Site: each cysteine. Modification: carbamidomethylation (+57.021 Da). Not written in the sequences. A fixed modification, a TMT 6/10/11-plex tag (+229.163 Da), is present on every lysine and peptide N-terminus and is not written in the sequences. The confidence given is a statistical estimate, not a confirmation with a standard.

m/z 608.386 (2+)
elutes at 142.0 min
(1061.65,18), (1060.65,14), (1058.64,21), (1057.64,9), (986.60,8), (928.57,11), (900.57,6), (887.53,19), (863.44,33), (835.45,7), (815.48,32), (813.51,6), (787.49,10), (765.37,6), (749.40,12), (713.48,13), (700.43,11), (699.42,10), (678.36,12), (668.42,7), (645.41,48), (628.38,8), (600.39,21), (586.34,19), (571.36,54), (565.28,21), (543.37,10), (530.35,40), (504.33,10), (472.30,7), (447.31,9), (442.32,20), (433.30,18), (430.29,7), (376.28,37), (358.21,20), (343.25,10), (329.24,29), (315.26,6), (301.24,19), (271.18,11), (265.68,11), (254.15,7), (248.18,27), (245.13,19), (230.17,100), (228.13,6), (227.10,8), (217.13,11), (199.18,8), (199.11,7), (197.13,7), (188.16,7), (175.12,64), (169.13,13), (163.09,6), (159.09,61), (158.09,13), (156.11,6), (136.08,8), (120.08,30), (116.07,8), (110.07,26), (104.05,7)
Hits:
1. VLEPFLLR: 99%
Chemical formula: C56[13C]4H99N12[15N]O13
Calculated monoisotopic mass: 1214.7590 Da
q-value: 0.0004
From protein: Chromodomain-helicase-DNA-binding protein 2 (Chd2, E9PZM4)
Protein positions: 692-699
Species: Mus musculus
Precursor neutral mass: 1214.757 Da
Annotation: F immonium (120.08), y_1-NH3 (158.09), y_1 (175.12), tag ion (230.17), y_2-NH3 (271.18), a_1 (301.24), b_1 (329.24), internal PFL (358.21), b_2 (442.32), a_3 (543.37), b_3 (571.36), y_5-NH3 (628.38), y_5 (645.41), b_4 (668.42), a_5 (787.49), b_5 (815.48), y_7 (887.53), a_6 (900.57), b_6 (928.57)
Looks chimeric with: YGDLANWMIPGK, 3+, precursor 608.33. Ions: y_1 (376.28), y_2 (433.30), y_3 (530.35), b_3 (565.28), b_4 (678.36), b_5 (749.40), b_6 (863.44)

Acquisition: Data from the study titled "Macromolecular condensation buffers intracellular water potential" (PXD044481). Species sampled: Mus musculus. Digest: trypsin. Data were collected with HCD fragmentation on Q Exactive.